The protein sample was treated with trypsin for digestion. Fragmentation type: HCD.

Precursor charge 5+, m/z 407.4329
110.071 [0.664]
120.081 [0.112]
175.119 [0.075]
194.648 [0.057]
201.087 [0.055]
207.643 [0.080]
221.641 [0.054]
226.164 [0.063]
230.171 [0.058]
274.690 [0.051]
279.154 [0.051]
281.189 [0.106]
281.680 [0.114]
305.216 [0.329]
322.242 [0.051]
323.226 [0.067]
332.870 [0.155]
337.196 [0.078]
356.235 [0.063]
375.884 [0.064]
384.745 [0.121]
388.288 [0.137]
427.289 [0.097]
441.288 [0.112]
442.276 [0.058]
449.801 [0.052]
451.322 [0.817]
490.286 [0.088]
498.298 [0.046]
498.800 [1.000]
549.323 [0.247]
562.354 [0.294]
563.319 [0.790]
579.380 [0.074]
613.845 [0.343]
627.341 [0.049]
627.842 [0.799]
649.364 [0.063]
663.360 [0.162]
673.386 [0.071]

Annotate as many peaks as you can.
[(110.071, "immonium H"), (201.087, "internal EA"), (226.164, "y(1)++"), (281.680, "y(2)-NH3++"), (305.216, "whole tag"), (332.870, "b(6)+++"), (356.235, "b(3)++"), (375.884, "b(7)+++"), (384.745, "b(4)++"), (441.288, "b(5)++"), (451.322, "y(1)+"), (490.286, "b(6)-NH3++"), (498.800, "b(6)++"), (562.354, "y(2)-NH3+"), (563.319, "b(7)++"), (579.380, "y(2)+"), (627.842, "b(8)++"), (663.360, "b(9)++")]

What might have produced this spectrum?
  [TMTpro]-RLHGLDEEAEQK[TMTpro] (confidence 99%)

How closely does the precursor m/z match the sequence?
A theoretical m/z of 407.4312 puts the error at +4.1 ppm.

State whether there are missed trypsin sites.
1: after R1.

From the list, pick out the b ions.
b3, b4, b5, b6, b7, b8 and b9.